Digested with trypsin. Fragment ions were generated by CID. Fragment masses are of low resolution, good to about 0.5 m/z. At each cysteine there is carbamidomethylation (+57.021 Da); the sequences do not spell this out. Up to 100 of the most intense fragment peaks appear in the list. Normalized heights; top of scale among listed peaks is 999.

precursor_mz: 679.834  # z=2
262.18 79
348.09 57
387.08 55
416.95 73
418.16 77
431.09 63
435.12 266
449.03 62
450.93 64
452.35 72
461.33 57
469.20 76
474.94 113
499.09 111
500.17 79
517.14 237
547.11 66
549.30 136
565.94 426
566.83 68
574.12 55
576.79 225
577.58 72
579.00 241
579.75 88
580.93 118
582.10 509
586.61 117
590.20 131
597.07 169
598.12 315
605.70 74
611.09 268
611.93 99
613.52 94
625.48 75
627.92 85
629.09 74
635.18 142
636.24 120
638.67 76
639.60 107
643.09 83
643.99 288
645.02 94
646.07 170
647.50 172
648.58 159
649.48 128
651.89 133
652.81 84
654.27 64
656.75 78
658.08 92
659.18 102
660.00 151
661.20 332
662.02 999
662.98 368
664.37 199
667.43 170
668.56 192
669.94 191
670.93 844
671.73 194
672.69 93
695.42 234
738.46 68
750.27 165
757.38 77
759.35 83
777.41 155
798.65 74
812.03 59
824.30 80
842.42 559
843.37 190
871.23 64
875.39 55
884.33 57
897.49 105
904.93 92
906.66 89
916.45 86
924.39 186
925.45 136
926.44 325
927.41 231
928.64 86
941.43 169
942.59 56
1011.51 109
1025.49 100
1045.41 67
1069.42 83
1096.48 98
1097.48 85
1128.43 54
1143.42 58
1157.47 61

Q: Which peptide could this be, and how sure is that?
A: SDSQVFLFSNSK (confidence 0.99)

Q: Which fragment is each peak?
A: prec-H2O^2 670.93, y7 842.42, y5 582.10, y4 435.12, y10^2 579.00, b5 517.14, y6 695.42, b6 664.37, y7 iso1 843.37, b8 924.39, y8 941.43, b7 777.41, b8 iso1 925.45, b5-H2O 499.09, b9 1011.51, y9 1069.42, b7-H2O 759.35, a3 262.18, y3 348.09, y8 iso1 942.59